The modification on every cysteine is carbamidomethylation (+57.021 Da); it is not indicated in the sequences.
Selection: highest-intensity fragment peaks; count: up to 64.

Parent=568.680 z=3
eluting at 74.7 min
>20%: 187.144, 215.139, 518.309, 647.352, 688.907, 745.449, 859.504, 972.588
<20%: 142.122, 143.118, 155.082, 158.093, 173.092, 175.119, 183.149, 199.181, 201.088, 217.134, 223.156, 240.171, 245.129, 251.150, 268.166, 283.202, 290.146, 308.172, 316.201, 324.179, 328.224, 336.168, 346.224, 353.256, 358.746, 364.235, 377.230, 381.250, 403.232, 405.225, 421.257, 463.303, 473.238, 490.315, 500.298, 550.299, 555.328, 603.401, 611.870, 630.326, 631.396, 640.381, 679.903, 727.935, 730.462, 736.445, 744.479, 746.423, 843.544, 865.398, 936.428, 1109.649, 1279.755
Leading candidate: TLLPGLHIIVPFIDR
Confidence in the match: confident
Modified residues: none
Molecular formula: C82H134N20O19
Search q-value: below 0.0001
Protein's organism: Photorhabdus laumondii
Order taken from the database: T1-L2
Ion assignments: 155.082 = internal-PG, 158.093 = y1-NH3, 175.119 = y1, 187.144 = a2, 215.139 = b2, 217.134 = internal-PF-CO, 223.156 = internal-LH-CO, 245.129 = internal-PF, 251.150 = internal-LH, 268.166 = internal-LPG, 290.146 = y2, 308.172 = internal-GLH, 324.179 = y5^2, 328.224 = b3, 364.235 = internal-LHI, 381.250 = internal-LLPG, 403.232 = y3, 405.225 = internal-PGLH, 421.257 = internal-GLHI, 463.303 = internal-HIIV, 473.238 = internal-PFID, 518.309 = internal-PGLHI, 550.299 = y4, 555.328 = y9^2, 611.870 = y10^2, 630.326 = y5-NH3, 631.396 = internal-PGLHII, 640.381 = y11^2, 647.352 = y5, 679.903 = y12-H2O^2, 688.907 = y12^2, 736.445 = y13-H2O^2, 745.449 = y13^2, 746.423 = y6, 859.504 = y7, 972.588 = y8, 1109.649 = y9, 1279.755 = y11

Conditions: Species of origin: Photorhabdus laumondii. Enzymatic digestion was performed using trypsin. Instrument of acquisition: Q Exactive.